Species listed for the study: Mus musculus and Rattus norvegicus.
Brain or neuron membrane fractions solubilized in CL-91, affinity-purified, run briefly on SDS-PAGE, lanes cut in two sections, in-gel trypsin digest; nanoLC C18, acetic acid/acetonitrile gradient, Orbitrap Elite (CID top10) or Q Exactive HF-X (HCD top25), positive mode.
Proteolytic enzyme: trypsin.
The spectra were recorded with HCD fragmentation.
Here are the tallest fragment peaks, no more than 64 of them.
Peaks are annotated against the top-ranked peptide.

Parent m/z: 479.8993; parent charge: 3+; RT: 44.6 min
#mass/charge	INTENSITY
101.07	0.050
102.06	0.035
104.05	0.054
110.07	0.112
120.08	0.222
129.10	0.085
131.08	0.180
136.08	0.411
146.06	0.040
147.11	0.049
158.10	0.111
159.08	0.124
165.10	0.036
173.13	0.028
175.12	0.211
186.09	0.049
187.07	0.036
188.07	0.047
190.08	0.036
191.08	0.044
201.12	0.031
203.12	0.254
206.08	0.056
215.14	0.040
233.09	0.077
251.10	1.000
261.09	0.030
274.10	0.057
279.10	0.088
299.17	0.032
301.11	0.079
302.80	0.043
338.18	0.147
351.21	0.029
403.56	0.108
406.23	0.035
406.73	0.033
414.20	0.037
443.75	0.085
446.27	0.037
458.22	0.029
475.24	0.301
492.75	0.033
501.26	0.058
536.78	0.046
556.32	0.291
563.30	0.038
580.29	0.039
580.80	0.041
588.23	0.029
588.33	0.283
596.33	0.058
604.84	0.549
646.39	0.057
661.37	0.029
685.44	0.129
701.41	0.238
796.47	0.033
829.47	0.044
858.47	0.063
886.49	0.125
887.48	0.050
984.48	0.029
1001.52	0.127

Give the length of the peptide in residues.
Length: 12 residues.

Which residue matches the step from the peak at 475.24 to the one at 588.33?
Between the peaks lies a gap of 113.09, matching leucine or isoleucine (L/I), for which the residue mass is 113.08.

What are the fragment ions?
y1+ +R 175.12 | y2+ +Y 338.18 | y3+ +H 475.24 | y4+ +L 588.33 | y5+ +L 701.41 | y5++ 351.21 | y6+ +Q 829.47 | y7+ +G 886.49 | y7++ 443.75 | y8+ +D 1001.52 | y8++ 501.26 | y9++ +A 536.78 | y10++ +S 580.29 | b2+ +DY 279.10 | y3-NH3+ 458.22 | y6-NH3++ 406.73 | y8-NH3++ 492.75 | b2-H2O+ 261.09 | a2+ 251.10 | int SA-CO 131.08 | int SA 159.08 | int GQ 186.09 | int AD 187.07 | int SAD 274.10 | int GQL 299.17 | int DGQ 301.11 | int DGQL 414.20 | immonium Q 101.07 | immonium H 110.07 | immonium Y 136.08 | y10++ isotope 580.80

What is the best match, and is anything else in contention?
DYSADGQLLHYR (confidence 99%)

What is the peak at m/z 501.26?
m/z 501.26, ion y8++, the last 8 residues (DGQLLHYR), charge 2+.

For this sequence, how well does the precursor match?
Calculated m/z: 479.8968; error: +5.3 ppm.

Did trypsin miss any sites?
Count: 0.

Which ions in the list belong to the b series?
b2.